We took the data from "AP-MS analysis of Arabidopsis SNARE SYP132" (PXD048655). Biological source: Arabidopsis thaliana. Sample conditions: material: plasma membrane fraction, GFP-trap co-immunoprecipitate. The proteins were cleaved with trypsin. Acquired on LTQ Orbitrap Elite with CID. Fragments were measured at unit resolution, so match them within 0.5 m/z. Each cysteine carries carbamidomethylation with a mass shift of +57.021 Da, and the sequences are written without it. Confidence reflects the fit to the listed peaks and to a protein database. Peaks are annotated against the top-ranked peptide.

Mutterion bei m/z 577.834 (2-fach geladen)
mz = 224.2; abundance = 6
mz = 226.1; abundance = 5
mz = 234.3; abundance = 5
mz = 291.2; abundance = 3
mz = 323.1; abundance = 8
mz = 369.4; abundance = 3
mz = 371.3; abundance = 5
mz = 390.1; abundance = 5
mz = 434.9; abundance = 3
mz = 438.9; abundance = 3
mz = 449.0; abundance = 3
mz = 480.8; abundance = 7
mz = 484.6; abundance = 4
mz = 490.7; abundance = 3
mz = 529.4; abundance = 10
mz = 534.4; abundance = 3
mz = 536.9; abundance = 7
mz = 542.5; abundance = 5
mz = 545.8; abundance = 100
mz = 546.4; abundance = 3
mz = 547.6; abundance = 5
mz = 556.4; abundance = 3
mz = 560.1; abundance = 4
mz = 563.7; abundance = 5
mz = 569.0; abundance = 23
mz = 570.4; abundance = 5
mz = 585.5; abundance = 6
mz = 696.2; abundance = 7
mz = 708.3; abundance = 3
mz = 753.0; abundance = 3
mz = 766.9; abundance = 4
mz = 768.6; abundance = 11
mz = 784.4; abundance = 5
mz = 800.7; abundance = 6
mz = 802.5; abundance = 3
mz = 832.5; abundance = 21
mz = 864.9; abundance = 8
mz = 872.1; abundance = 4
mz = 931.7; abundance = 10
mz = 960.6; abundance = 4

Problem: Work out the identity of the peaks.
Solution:
- 234.3: y2 +SK
- 291.2: y3 +G
- 390.1: y4 +V
- 832.5: y8
- 960.6: y9 +K
- 480.8: y9(2+)
- 529.4: y10(2+) +P
- 323.1: b3 +PPK
- 570.4: y6-18
- 569.0: p-18(2+)

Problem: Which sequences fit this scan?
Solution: PPKPM(+15.99)VVVGSK [0.99]

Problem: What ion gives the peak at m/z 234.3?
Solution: Identity of m/z 234.3: y2 - the last 2 residues (SK), charge 1+.

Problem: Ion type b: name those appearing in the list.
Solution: b3.

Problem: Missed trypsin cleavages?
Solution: Count: 0.

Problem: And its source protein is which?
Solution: Small ribosomal subunit protein bS16cy (RPS16-1, O65686), residues 84 to 94 (shared; other genes: 1).